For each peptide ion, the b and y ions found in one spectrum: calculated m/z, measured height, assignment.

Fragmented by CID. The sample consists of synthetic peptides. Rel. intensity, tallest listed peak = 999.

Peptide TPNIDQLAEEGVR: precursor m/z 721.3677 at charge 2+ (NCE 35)
```
* 274.1874 [10] <y2>
* 313.1506 [70] <b3>
* 331.2088 [110] <y3>
* 426.2347 [130] <b4>
* 460.2514 [190] <y4>
* 541.2617 [160] <b5>
* 589.2940 [250] <y5>
* 622.3175 [50] <y11 2+>
* 660.3311 [509] <y6>
* 669.3203 [60] <b6>
* 670.8439 [470] <y12 2+>
* 773.4152 [300] <y7>
* 782.4043 [70] <b7>
* 853.4414 [40] <b8>
* 901.4738 [320] <y8>
* 982.4840 [50] <b9>
* 1016.5007 [999] <y9>
* 1111.5266 [50] <b10>
* 1129.5848 [200] <y10>
* 1243.6277 [150] <y11>
* 1267.6165 [30] <b12>
```

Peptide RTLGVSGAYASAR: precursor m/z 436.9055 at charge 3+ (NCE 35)
```
* 175.1190 [20] <y1>
* 246.1561 [140] <y2>
* 264.1686 [10] <b5 2+>
* 284.1479 [460] <y5 2+>
* 307.6847 [60] <b6 2+>
* 319.6665 [80] <y6 2+>
* 333.1881 [509] <y3>
* 336.1954 [110] <b7 2+>
* 348.1772 [170] <y7 2+>
* 371.2401 [10] <b3>
* 371.7140 [999] <b8 2+>
* 391.6932 [270] <y8 2+>
* 404.2252 [999] <y4>
* 428.2616 [60] <b4>
* 453.2456 [819] <b9 2+>
* 488.7642 [849] <b10 2+>
* 527.3300 [240] <b5>
* 532.2802 [320] <b11 2+>
* 567.2885 [889] <y5>
* 567.7988 [260] <b12 2+>
* 614.3621 [120] <b6>
* 638.3256 [60] <y6>
* 671.3835 [230] <b7>
* 695.3471 [60] <y7>
* 742.4206 [400] <b8>
* 782.3792 [20] <y8>
* 905.4839 [20] <b9>
```

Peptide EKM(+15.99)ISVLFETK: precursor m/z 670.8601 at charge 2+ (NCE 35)
```
* 248.1605 [333] <y2>
* 377.2031 [83] <y3>
* 405.1802 [83] <b3>
* 524.2715 [416] <y4>
* 542.2914 [83] <y9 2+>
* 606.3389 [500] <y10 2+>
* 637.3555 [583] <y5>
* 736.4240 [333] <y6>
* 823.4560 [999] <y7>
* 936.5400 [666] <y8>
* 1083.5754 [833] <y9>
* 1093.5598 [166] <b9>
```

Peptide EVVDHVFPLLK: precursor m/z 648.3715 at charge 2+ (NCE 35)
```
* 229.1183 [100] <b2>
* 260.1969 [130] <y2>
* 328.1867 [20] <b3>
* 373.2809 [30] <y3>
* 427.2683 [410] <y7 2+>
* 443.2137 [70] <b4>
* 462.2347 [40] <b8 2+>
* 470.3337 [769] <y4>
* 484.7818 [330] <y8 2+>
* 518.7767 [20] <b9 2+>
* 534.3160 [999] <y9 2+>
* 575.3188 [50] <b10 2+>
* 580.2725 [210] <b5>
* 583.8502 [250] <y10 2+>
* 617.4021 [729] <y5>
* 679.3409 [370] <b6>
* 716.4705 [420] <y6>
* 826.4094 [440] <b7>
* 853.5294 [400] <y7>
* 923.4622 [20] <b8>
* 968.5564 [370] <y8>
* 1036.5463 [210] <b9>
* 1067.6248 [210] <y9>
* 1149.6302 [290] <b10>
```

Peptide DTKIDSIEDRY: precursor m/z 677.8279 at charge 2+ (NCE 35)
```
* 338.1823 [110] <y2>
* 345.1768 [50] <b3>
* 453.2092 [110] <y3>
* 458.2609 [210] <b4>
* 569.7906 [380] <y9 2+>
* 573.2878 [150] <b5>
* 582.2518 [130] <y4>
* 587.2910 [190] <b10 2+>
* 620.3144 [999] <y10 2+>
* 660.3199 [100] <b6>
* 695.3359 [70] <y5>
* 773.4039 [30] <b7>
* 782.3679 [290] <y6>
* 897.3948 [599] <y7>
* 902.4465 [40] <b8>
* 1010.4789 [380] <y8>
* 1017.4735 [40] <b9>
* 1138.5739 [20] <y9>
```

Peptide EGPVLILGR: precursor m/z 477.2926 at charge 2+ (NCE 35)
```
* 175.1190 [20] <y1>
* 232.1404 [280] <y2>
* 345.2245 [669] <y3>
* 383.1925 [40] <b4>
* 384.2605 [250] <y7 2+>
* 412.7713 [10] <y8 2+>
* 458.3085 [999] <y4>
* 496.2766 [100] <b5>
* 571.3926 [460] <y5>
* 609.3607 [60] <b6>
* 670.4610 [10] <y6>
* 722.4447 [40] <b7>
* 767.5138 [20] <y7>
```

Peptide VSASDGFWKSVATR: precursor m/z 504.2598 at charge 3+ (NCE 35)
```
* 187.1077 [110] <b2>
* 347.2037 [80] <y3>
* 424.2429 [10] <y7 2+>
* 446.2722 [20] <y4>
* 460.2038 [20] <b5>
* 489.7376 [20] <b9 2+>
* 526.2878 [60] <y9 2+>
* 533.3042 [70] <y5>
* 582.7878 [30] <b11 2+>
* 583.8013 [50] <y10 2+>
* 618.3064 [10] <b12 2+>
* 627.3173 [160] <y11 2+>
* 662.8359 [959] <y12 2+>
* 706.3519 [999] <y13 2+>
* 850.3730 [10] <b8>
```